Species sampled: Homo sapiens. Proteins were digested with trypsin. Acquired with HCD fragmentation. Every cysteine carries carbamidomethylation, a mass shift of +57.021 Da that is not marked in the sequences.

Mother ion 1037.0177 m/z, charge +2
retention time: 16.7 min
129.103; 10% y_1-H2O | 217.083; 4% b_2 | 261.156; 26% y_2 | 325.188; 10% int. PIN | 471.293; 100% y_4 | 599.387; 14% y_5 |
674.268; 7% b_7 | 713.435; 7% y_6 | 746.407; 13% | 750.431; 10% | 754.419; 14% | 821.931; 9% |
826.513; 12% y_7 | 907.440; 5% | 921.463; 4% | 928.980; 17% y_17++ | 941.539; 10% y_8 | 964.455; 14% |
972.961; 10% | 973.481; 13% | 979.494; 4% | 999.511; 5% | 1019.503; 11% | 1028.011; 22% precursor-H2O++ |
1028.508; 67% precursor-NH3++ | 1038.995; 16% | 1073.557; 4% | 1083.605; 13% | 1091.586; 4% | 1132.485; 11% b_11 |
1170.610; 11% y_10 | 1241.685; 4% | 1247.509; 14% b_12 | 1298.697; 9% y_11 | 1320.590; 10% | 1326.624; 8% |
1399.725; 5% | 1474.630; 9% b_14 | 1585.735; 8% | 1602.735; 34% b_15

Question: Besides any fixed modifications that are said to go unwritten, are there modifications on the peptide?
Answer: No modification to report.

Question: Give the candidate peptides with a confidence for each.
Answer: SESQGNATKNDDLNKPINK
Confidence in the match: 99%